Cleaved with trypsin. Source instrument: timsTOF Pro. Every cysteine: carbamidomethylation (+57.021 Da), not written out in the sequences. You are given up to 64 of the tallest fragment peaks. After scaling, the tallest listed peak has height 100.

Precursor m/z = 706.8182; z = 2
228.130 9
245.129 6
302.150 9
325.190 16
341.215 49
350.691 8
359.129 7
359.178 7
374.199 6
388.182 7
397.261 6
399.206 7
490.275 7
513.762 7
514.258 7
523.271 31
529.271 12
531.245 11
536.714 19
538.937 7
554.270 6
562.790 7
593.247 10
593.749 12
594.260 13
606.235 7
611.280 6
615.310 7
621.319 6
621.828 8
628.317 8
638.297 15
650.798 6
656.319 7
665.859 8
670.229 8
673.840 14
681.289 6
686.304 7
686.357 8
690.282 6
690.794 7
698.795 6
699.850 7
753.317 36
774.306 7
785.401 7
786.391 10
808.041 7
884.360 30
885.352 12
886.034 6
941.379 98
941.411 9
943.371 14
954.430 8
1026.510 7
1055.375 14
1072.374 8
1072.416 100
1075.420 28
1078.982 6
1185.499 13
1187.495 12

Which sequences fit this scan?
NLIMGMDDNHPR
Posterior probability: 99%
Other contenders: none close

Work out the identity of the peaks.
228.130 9 b_2
245.129 6 IM internal
302.150 9 IMG internal
325.190 16 n/a
341.215 49 b_3
350.691 8 n/a
359.129 7 n/a
359.178 7 n/a
374.199 6 n/a
388.182 7 n/a
397.261 6 n/a
399.206 7 n/a
490.275 7 n/a
513.762 7 n/a
514.258 7 n/a
523.271 31 y_4
529.271 12 b_5
531.245 11 n/a
536.714 19 y_9^2+
538.937 7 n/a
554.270 6 n/a
562.790 7 n/a
593.247 10 y_10^2+
593.749 12 y_10^2+ M+1
594.260 13 n/a
606.235 7 n/a
611.280 6 n/a
615.310 7 n/a
621.319 6 n/a
621.828 8 n/a
628.317 8 n/a
638.297 15 y_5
650.798 6 n/a
656.319 7 n/a
665.859 8 n/a
670.229 8 n/a
673.840 14 n/a
681.289 6 n/a
686.304 7 n/a
686.357 8 n/a
690.282 6 n/a
690.794 7 n/a
698.795 6 n/a
699.850 7 n/a
753.317 36 y_6
774.306 7 n/a
785.401 7 n/a
786.391 10 n/a
808.041 7 n/a
884.360 30 y_7
885.352 12 n/a
886.034 6 n/a
941.379 98 y_8
941.411 9 n/a
943.371 14 n/a
954.430 8 n/a
1026.510 7 n/a
1055.375 14 y_9-NH3
1072.374 8 n/a
1072.416 100 y_9
1075.420 28 n/a
1078.982 6 n/a
1185.499 13 y_10
1187.495 12 n/a

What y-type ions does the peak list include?
y4, y5, y6, y7, y8, y9 and y10.

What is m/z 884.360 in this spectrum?
You are looking at y_7 at m/z 884.360, which corresponds to the last 7 residues (MDDNHPR), charge 1+.

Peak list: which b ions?
b2, b3 and b5.